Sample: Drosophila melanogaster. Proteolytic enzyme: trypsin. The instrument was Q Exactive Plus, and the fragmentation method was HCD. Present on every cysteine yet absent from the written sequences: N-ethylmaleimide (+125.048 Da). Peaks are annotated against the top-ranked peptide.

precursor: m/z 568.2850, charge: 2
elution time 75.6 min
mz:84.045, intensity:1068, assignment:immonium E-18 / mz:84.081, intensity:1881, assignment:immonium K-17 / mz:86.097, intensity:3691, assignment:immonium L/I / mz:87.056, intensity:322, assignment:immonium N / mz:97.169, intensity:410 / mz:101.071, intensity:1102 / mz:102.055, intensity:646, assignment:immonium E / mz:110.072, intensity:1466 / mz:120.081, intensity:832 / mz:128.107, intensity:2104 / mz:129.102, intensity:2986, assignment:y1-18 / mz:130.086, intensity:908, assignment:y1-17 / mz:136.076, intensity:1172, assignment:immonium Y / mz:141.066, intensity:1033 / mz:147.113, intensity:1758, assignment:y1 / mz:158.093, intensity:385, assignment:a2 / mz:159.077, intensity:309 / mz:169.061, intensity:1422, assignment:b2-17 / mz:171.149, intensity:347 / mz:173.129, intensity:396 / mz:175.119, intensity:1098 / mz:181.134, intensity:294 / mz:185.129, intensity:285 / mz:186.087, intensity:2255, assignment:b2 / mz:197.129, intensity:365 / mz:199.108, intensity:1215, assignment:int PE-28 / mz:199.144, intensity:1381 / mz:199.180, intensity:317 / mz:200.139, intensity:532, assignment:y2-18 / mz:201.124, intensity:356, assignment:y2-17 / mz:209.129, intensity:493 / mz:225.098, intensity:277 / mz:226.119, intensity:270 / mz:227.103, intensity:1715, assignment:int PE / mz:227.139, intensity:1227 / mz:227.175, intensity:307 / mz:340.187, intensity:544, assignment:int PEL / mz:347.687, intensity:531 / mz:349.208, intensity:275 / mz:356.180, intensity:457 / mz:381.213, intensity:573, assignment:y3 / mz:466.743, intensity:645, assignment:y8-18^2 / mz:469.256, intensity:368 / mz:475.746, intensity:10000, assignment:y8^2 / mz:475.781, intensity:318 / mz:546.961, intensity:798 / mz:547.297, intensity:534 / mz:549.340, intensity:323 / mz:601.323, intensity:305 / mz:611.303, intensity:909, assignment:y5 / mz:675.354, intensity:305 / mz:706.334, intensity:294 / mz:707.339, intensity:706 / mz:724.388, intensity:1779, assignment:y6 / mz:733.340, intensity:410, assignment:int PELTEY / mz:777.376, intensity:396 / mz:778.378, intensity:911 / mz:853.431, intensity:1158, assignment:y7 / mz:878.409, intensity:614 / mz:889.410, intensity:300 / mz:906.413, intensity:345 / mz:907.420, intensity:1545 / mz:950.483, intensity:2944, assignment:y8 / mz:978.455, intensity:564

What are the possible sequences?
ANPELTEYAK
Probability correct: 99%
Other candidates: nothing close

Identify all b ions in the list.
b2.

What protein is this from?
GH15225p (Ulp1, Q9VWK5), residues 1094 to 1103.